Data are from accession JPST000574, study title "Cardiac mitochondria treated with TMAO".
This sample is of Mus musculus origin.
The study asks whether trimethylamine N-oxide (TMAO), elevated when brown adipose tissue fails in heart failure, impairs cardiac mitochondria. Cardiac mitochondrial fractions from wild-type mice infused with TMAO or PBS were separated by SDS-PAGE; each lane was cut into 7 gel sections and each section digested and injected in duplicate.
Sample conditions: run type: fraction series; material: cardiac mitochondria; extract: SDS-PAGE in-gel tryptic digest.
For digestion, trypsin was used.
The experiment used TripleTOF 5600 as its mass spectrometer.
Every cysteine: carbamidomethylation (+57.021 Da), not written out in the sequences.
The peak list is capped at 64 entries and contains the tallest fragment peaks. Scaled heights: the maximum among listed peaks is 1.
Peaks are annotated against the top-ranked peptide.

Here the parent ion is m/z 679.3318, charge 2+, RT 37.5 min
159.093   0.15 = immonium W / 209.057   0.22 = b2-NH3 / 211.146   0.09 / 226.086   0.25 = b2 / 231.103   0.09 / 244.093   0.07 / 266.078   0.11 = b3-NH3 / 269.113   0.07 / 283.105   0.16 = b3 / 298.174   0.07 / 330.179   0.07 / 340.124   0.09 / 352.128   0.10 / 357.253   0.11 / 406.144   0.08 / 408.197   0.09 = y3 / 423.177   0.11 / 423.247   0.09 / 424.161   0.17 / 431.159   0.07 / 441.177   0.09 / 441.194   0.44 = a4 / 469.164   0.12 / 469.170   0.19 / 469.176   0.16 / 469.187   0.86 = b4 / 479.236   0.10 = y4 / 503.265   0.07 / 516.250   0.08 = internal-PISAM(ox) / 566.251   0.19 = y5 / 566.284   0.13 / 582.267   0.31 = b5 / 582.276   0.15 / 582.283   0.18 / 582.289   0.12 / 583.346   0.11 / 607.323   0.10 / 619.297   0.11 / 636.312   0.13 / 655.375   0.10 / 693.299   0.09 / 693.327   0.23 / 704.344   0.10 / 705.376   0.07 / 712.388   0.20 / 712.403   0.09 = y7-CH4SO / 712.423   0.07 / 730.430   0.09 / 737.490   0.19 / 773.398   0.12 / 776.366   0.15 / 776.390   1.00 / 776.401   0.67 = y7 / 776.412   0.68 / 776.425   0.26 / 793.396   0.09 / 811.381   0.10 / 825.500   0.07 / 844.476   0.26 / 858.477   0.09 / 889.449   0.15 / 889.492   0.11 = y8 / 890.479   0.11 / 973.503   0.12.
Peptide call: (pyro)-QNGWLPISAM(ox)NK
Estimated confidence: 99%
Not ruled out: none
Mods: cyclisation to pyroglutamate on the N-terminus and oxidation on M10
Theoretical neutral mass: 1356.6496 Da
Error: -0.4 ppm
Intensity explained: 34%
Cleavages seen: 7 of 11
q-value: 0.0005
Source protein: NADH dehydrogenase [ubiquinone] flavoprotein 2, mitochondrial (Ndufv2, Q9D6J6)
Residues the ladder does not order: Q1-N2, P6-I7, M10-K12